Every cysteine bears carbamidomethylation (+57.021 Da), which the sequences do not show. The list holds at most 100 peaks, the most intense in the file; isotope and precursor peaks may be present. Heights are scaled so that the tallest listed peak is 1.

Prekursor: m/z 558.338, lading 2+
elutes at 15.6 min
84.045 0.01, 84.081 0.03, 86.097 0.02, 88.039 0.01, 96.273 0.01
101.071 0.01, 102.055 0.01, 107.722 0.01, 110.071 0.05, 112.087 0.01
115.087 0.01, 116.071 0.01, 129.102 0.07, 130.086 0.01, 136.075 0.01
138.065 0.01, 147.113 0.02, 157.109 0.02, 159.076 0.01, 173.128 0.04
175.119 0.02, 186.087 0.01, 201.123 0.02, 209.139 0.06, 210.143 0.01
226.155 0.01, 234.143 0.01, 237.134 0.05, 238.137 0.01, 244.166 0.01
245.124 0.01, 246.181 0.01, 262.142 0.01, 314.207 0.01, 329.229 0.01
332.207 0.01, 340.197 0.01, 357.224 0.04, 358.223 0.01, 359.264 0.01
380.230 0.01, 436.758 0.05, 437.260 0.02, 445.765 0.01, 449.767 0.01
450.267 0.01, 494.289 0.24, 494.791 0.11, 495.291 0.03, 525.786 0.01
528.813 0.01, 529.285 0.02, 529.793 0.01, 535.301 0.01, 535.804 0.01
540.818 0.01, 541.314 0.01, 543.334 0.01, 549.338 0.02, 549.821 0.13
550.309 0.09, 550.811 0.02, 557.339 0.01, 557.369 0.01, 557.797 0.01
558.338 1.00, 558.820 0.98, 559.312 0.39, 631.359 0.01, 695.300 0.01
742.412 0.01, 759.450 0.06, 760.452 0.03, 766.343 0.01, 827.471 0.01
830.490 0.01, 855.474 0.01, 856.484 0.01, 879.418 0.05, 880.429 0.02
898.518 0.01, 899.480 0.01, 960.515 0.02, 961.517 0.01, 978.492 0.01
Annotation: 147.113 -> y1 +K | 244.166 -> y2 +P | 759.450 -> y6 | 380.230 -> y6^2+ | 201.123 -> b2 +SI | 357.224 -> b3 +R | 436.758 -> b7^2+ | 129.102 -> y1-H2O | 130.086 -> y1-NH3 | 226.155 -> y2-H2O | 898.518 -> y7-NH3 | 449.767 -> y7-NH3^2+ | 340.197 -> b3-NH3 | 173.128 -> a2 | 329.229 -> a3 | 549.821 -> prec-NH3^2+ | 558.338 -> prec^2+ | 84.081 -> imm. K-NH3 | 86.097 -> imm. L/I | 112.087 -> imm. R-NH3 | 136.075 -> imm. Y | 358.223 -> b3 M+1 | 437.260 -> b7^2+ M+1 | 450.267 -> y7-NH3^2+ M+1 | 760.452 -> y6 M+1
Interpretation: SIRPVYRPK, probability 95%
Modifications: none
Calculated monoisotopic mass: 1114.6611 Da
Bond coverage: 4 of 8
Source protein: 60S ribosomal protein L32 (100115795, K7J204)
Taxon: Nasonia vitripennis
Residues the ladder does not order: S1-I2, P4-R7
Another precursor seems to contribute: HVLASCSVDK (2+, m/z 558.28): 237.134 -> b2 | 695.300 -> y6 | 766.343 -> y7 | 879.418 -> y8 | 978.492 -> y9

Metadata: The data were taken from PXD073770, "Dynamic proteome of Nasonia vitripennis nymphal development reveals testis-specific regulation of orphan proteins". Sampled organism(s): Nasonia vitripennis. The protein sample was treated with trypsin for digestion. Acquired on Q Exactive HF.